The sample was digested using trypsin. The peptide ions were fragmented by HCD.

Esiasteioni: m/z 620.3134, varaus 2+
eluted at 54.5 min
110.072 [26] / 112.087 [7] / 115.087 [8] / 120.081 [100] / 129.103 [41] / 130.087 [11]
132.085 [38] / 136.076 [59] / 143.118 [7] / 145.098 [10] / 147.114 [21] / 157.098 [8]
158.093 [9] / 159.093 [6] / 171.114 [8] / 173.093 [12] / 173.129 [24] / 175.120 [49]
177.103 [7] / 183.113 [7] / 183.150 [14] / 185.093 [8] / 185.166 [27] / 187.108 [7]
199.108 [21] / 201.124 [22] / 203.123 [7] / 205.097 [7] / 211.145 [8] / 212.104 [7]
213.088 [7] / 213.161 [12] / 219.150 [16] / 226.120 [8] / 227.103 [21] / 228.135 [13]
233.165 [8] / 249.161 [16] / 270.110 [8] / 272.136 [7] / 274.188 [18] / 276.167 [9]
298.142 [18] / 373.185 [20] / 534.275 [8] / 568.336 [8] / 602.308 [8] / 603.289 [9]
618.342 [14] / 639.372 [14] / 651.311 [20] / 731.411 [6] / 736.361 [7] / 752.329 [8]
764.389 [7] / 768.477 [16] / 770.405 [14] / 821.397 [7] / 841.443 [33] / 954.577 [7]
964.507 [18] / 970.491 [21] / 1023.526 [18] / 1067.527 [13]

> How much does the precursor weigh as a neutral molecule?
In daltons, 1238.612, from (m/z − 1.00728) × 2.

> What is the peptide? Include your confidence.
ATPEAMAFFVR
Estimated confidence: confident, 99%
Could also be: none in contention

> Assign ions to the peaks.
112.087 → imm. R-NH3
120.081 → imm. F
145.098 → a_2
158.093 → y_1-NH3
173.093 → b_2
175.120 → y_1
274.188 → y_2
298.142 → internal-PEA
534.275 → y_9++
568.336 → y_4
639.372 → y_5
770.405 → y_6
841.443 → y_7
970.491 → y_8
1067.527 → y_9

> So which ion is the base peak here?
For m/z 120.081, the assignment is imm. F: the immonium ion of phenylalanine.

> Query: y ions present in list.
y1, y2, y4, y5, y6, y7, y8 and y9.